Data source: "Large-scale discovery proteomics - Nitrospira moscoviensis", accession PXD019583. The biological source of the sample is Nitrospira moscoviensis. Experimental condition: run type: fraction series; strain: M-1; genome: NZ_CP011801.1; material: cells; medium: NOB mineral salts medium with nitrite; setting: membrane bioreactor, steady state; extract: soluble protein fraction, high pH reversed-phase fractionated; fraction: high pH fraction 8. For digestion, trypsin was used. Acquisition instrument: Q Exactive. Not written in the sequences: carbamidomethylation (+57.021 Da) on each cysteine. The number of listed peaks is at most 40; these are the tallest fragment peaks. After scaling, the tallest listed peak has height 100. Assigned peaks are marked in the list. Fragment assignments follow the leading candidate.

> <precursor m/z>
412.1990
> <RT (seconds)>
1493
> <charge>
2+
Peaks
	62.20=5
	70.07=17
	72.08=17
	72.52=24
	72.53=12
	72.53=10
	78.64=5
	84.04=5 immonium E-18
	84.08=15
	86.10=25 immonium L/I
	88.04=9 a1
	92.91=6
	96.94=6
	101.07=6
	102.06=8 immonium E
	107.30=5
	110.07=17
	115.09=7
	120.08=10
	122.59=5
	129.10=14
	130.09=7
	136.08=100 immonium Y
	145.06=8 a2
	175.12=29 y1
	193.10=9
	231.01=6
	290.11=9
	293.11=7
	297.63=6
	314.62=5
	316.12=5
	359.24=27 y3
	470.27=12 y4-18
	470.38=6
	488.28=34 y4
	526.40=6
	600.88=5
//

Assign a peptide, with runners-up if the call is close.
DGYEALR
Certainty: 85%
Next best: something unlisted (15%)

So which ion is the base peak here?
m/z 136.08 is due to immonium Y, that is, the immonium ion of tyrosine.

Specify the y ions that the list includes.
y1, y3 and y4.